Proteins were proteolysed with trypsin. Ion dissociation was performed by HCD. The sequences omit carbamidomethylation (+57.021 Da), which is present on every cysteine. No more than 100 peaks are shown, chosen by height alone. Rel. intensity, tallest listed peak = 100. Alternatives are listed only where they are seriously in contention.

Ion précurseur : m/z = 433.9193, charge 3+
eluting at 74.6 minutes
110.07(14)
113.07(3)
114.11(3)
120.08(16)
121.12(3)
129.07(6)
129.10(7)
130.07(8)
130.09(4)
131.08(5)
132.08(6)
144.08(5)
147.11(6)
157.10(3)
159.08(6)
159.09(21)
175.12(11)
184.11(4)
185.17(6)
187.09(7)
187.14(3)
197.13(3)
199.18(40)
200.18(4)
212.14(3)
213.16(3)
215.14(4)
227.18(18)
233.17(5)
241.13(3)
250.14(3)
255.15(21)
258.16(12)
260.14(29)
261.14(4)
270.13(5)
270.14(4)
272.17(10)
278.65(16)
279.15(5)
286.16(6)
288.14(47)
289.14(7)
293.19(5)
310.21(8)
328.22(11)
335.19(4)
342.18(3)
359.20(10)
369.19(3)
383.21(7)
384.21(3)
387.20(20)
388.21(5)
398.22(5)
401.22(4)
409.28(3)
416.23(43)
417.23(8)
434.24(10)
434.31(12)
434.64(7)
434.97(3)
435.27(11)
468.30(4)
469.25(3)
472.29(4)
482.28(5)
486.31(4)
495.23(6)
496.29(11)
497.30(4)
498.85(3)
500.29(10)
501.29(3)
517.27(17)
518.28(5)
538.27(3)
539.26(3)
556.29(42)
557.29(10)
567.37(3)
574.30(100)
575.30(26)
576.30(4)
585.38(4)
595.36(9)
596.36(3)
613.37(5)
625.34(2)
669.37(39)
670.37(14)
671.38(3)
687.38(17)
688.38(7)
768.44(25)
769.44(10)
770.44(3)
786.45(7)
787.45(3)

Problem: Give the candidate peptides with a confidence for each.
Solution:
  LLTWVIGTGSPR	0.99

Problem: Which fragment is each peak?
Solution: y(1) = 175.12, y(2) = 272.17, y(3) = 359.20, y(4) = 416.23, y(5) = 517.27, y(6) = 574.30, y(7) = 687.38, y(8) = 786.45, b(2) = 227.18, b(3) = 328.22, b(5) = 613.37, y(2)-NH3 = 255.15, y(3)-NH3 = 342.18, y(4)-H2O = 398.22, y(5)-H2O++ = 250.14, y(6)-H2O = 556.29, y(6)-H2O++ = 278.65, y(7)-H2O = 669.37, y(7)-H2O++ = 335.19, y(8)-H2O = 768.44, b(3)-H2O = 310.21, b(4)-H2O = 496.29, b(5)-H2O = 595.36, a(2) = 199.18, a(5) = 585.38, GT-CO internal = 131.08, GT internal = 159.08, VI-CO internal = 185.17, LT-CO internal = 187.14, LT-H2O internal = 197.13, VI internal = 213.16, LT internal = 215.14, WV-CO internal = 258.16, TW-CO internal = 260.14, TW-H2O internal = 270.13, WV internal = 286.16, TW internal = 288.14, TWV-H2O internal = 369.19, LTW-H2O internal = 383.21, TWV internal = 387.20, LTW internal = 401.22, LTWV internal = 500.29, immonium W = 159.09, a(2) M+1 = 200.18, TW-CO internal M+1 = 261.14, y(6)-H2O++ M+1 = 279.15, TW internal M+1 = 289.14, LTW-H2O internal M+1 = 384.21, TWV internal M+1 = 388.21, y(4) M+1 = 417.23, b(4)-H2O M+1 = 497.30, LTWV internal M+1 = 501.29, y(5) M+1 = 518.28, y(6)-H2O M+1 = 557.29, y(6) M+1 = 575.30, y(6) M+2 = 576.30, b(5)-H2O M+1 = 596.36, y(7)-H2O M+1 = 670.37, y(7)-H2O M+2 = 671.38, y(7) M+1 = 688.38, y(8)-H2O M+1 = 769.44, y(8)-H2O M+2 = 770.44, y(8) M+1 = 787.45